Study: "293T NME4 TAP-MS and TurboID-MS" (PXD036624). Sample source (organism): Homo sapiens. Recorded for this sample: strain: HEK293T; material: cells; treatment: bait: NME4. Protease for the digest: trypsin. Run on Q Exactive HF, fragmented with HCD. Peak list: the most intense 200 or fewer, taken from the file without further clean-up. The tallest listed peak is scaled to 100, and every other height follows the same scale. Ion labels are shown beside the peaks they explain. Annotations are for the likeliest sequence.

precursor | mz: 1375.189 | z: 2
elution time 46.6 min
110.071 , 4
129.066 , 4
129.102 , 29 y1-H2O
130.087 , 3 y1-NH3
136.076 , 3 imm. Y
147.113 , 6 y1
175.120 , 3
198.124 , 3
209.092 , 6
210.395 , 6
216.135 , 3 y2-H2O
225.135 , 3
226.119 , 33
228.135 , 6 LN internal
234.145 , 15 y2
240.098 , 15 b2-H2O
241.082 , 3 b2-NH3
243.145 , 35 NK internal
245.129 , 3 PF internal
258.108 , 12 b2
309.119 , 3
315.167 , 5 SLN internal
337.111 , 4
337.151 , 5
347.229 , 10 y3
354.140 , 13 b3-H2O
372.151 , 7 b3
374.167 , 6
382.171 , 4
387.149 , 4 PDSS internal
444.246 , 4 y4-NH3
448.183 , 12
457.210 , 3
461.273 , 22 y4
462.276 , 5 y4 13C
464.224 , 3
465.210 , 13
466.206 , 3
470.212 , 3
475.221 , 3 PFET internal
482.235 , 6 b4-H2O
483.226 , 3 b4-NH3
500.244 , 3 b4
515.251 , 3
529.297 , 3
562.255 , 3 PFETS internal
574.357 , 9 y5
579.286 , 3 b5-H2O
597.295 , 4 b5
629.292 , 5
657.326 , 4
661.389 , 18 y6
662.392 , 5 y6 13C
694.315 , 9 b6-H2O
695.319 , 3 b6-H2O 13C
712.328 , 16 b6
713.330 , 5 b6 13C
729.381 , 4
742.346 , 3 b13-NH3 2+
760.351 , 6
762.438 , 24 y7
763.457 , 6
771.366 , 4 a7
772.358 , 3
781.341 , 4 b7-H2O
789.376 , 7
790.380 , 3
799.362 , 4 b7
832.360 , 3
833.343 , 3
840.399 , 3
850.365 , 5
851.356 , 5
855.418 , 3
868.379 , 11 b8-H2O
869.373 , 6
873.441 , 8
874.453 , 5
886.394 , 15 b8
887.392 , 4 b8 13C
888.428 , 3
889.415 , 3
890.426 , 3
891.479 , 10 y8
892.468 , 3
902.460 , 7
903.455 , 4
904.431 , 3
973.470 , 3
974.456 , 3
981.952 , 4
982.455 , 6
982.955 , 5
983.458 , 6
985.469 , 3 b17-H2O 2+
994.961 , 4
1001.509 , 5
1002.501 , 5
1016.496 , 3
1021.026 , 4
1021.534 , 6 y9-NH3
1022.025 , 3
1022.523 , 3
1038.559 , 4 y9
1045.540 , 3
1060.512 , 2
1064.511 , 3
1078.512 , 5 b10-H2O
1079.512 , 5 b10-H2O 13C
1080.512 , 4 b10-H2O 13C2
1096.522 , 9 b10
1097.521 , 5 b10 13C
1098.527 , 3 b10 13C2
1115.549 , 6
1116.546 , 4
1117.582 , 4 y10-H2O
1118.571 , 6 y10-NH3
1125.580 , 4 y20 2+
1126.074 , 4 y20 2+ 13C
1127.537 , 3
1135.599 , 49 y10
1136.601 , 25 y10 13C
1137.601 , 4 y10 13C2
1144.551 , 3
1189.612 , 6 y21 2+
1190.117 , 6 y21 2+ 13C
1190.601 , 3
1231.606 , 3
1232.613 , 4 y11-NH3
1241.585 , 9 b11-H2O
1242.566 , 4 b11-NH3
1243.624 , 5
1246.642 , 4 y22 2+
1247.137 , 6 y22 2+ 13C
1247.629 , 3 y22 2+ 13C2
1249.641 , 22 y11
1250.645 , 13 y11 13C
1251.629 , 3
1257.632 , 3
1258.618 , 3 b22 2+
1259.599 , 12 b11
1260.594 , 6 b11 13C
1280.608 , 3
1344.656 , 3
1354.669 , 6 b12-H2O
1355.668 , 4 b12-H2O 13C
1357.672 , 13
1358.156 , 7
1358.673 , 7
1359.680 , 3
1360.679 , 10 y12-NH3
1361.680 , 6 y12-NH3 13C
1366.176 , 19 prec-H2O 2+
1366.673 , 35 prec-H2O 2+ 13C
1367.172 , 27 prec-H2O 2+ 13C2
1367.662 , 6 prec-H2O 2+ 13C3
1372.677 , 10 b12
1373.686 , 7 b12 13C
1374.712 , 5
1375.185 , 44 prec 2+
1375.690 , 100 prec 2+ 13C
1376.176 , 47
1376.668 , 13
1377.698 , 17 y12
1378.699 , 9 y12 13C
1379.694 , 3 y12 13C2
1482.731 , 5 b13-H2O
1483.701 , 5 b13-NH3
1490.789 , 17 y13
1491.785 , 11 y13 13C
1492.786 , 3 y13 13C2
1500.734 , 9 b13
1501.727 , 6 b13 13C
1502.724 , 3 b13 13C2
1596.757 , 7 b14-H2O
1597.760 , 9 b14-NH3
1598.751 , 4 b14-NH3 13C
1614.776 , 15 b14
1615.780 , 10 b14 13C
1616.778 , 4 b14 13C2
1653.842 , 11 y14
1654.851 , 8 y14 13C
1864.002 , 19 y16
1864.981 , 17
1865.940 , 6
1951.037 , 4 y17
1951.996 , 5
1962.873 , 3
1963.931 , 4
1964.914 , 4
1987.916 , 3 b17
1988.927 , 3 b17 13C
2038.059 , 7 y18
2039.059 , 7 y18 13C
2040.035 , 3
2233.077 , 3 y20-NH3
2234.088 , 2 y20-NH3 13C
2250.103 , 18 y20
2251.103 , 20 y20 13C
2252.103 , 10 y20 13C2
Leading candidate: EQNKPDSSPLYIQNPFETSLNISK - confident
Molecular formula: C121H189N31O42
Explained intensity: 71%
Bond coverage: 21 of 23
Observed mass: 2748.363 Da